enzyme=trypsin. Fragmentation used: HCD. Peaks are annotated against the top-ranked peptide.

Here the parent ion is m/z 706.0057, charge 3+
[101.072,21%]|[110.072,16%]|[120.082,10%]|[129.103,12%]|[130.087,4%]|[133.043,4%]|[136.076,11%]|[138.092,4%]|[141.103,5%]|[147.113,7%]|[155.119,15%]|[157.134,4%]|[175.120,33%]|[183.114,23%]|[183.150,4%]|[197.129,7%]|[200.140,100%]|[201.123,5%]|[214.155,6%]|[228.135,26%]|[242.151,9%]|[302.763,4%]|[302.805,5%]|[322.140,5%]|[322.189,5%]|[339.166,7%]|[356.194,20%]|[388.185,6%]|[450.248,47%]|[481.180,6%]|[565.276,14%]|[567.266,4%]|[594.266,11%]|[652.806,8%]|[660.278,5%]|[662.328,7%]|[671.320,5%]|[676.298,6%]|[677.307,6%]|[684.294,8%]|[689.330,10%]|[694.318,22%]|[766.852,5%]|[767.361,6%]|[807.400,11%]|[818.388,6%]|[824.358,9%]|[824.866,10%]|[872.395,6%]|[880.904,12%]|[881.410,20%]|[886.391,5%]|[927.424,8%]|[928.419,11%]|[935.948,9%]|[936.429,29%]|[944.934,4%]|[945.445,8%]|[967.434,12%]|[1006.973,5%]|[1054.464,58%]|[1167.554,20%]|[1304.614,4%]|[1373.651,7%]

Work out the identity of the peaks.
175.120 y1, 322.189 y2, 450.248 y4, 565.276 y5, 694.318 y6, 807.400 y7, 967.434 y8, 1054.464 y9, 1167.554 y10, 1304.614 y11, 652.806 y11^2, 766.852 y13^2, 824.358 y14^2, 880.904 y15^2, 944.934 y16^2, 228.135 b2, 356.194 b3, 872.395 y15-NH3^2, 936.429 y16-NH3^2, 339.166 b3-NH3, 767.361 b13-H2O^2, 824.866 b14-H2O^2, 200.140 a2, 183.114 int. IS-H2O, 201.123 int. IS, 214.155 int. LQ-CO, 242.151 int. LQ, 481.180 int. DNNH, 101.072 imm Q, 110.072 imm H, 120.082 imm F, 133.043 imm C(cam), 881.410 y15^2 iso1

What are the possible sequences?
NLQLDNNHISC(+57.02)IEDGAFR (prob. 99%)

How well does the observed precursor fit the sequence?
That is an error of +7.0 ppm, since the calculated m/z is 706.0007.

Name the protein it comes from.
Slit homolog 3 protein (Slit3, Q9WVB4, Mus musculus), residues 161 to 178; the same sequence is also encoded elsewhere (other genes: 1).

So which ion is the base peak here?
m/z 200.140 is assigned as a2, that is, the first 2 residues (NL), charge 1+, minus CO.

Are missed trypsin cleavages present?
None.